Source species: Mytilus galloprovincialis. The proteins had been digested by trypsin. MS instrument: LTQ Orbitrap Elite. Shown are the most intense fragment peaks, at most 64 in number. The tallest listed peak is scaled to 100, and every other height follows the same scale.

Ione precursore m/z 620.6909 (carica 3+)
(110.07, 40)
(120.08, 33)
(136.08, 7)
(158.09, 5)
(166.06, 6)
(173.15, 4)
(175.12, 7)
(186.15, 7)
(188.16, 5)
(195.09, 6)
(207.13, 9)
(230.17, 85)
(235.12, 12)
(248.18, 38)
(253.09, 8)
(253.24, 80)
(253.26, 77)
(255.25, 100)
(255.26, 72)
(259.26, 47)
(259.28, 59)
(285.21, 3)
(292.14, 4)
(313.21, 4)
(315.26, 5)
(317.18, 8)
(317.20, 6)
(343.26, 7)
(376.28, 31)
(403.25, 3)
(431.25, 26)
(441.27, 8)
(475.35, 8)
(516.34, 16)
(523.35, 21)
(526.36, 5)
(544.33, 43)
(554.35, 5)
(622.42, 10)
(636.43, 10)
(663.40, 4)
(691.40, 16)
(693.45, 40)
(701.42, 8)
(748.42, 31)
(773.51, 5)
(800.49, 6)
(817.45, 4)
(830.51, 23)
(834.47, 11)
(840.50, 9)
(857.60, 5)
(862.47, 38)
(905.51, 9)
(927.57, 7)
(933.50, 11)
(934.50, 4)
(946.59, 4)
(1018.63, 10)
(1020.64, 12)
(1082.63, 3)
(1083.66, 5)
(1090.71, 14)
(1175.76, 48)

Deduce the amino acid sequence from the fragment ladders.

Precursor m/z 620.6909 at 3+ works out to 1859.051 Da neutral mass.

y series, C-terminal residue first, counted from water plus a proton (19.018):
y1 376.28: +357.26 = K(+229.16)
y2 523.35: +147.07 = F
y3 636.43: +113.08 = L/I
y4 693.45: +57.02 = G
y5 830.51: +137.06 = H
y6 927.57: +97.06 = P
From the end of the y ladder to the whole peptide (MH+): 932.49 = residues left unassigned

Stepping through the b ions from the N-terminus, beginning from a proton (1.007):
b1 317.20: +316.19 = S with the terminal +229.16
b2 431.25: +114.05 = N
b3 544.33: +113.08 = L/I
b4 691.40: +147.07 = F
b5 748.42: +57.02 = G
b6 862.47: +114.05 = N
b7 933.50: +71.03 = A

[TMT6plex]-SNIFGNAPHGLFK[TMT6plex] is the matched peptide, and its calculated mass is 1859.046 Da. Telling L from I takes more than these masses.

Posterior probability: 0.99
Marked peaks: imm H = 110.07; imm F = 120.08; cleaved tag = 230.17; int(PHG) = 292.14; b1 = 317.20; y1 = 376.28; a2 = 403.25; b2 = 431.25; a3 = 516.34; y2 = 523.35; b3 = 544.33; y3 = 636.43; b4 = 691.40; y4 = 693.45; b5 = 748.42; y5 = 830.51; a6 = 834.47; b6 = 862.47; a7 = 905.51; y6 = 927.57; b7 = 933.50